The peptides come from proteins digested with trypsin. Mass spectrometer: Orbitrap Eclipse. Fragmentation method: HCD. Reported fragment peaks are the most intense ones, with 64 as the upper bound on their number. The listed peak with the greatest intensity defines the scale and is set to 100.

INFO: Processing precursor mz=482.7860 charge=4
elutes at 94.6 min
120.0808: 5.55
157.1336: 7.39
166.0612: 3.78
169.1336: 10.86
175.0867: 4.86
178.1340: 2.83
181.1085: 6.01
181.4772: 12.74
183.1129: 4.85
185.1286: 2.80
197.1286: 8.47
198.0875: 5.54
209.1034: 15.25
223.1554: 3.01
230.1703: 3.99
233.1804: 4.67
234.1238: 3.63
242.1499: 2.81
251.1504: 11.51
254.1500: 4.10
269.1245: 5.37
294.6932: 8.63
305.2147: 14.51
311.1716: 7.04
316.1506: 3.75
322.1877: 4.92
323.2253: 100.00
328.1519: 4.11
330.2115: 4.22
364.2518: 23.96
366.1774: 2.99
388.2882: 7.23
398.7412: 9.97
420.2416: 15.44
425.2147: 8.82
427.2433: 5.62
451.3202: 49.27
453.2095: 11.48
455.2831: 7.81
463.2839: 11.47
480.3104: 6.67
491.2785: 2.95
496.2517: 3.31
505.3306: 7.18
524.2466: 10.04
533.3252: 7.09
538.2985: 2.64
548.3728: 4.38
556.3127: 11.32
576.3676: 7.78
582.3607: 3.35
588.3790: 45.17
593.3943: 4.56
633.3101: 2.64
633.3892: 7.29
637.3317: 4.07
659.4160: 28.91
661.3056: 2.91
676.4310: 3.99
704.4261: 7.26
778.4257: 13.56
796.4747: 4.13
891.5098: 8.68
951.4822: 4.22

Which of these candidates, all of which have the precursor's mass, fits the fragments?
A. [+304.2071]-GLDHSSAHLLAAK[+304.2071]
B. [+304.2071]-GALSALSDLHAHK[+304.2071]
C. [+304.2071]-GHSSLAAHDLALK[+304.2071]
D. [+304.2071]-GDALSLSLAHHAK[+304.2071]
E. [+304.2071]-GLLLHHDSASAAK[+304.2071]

[+304.2071]-GALSALSDLHAHK[+304.2071], candidate B. Matched b and y ions: 2 for A, 11 for B, 1 for C, 5 for D and 2 for E.

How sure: firm
Fragment matches: 451.3202: y1 | 588.3790: y2 | 294.6932: y2^2 | 659.4160: y3 | 330.2115: y3^2 | 796.4747: y4 | 398.7412: y4^2 | 455.2831: y5^2 | 556.3127: y7^2 | 633.3892: b4 | 704.4261: b5 | 676.4310: a5 | 316.1506: internal LSD | 322.1877: internal LHA | 366.1774: internal DLH | 453.2095: internal SDLH | 305.2147: whole tag